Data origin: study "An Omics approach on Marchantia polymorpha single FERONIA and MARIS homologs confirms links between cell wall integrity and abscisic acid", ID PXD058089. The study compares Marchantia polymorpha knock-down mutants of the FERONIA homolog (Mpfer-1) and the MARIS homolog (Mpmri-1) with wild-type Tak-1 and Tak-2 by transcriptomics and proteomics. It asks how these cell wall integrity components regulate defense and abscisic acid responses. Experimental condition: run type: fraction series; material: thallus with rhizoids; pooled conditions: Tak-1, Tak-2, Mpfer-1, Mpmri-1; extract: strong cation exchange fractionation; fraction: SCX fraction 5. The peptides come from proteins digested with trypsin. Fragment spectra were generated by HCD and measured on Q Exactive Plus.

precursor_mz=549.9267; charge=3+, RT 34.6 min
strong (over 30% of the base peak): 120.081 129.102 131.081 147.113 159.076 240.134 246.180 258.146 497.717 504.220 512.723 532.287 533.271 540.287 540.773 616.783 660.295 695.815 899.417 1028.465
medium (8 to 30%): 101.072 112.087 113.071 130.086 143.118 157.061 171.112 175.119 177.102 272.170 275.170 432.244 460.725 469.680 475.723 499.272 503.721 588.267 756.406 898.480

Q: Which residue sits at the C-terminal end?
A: Lysine, written K.

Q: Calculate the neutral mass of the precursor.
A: The calculation (m/z − 1.00728) × 3 returns 1646.758 Da.

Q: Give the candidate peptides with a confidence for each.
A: GTVASGFESNEHGEVK
ID confidence: 99%
Other candidates: none

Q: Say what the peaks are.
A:
147.113	y(1)
246.180	y(2)
432.244	y(4)
899.417	y(8)
1028.465	y(9)
588.267	y(10)^2+
616.783	y(11)^2+
660.295	y(12)^2+
695.815	y(13)^2+
159.076	b(2)
258.146	b(3)
129.102	y(1)-18
130.086	y(1)-17
240.134	b(3)-18
131.081	a(2)
143.118	internal-VA-28
171.112	internal-VA
120.081	immonium F

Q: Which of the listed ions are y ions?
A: y1, y2, y4, y8, y9, y10, y11, y12 and y13.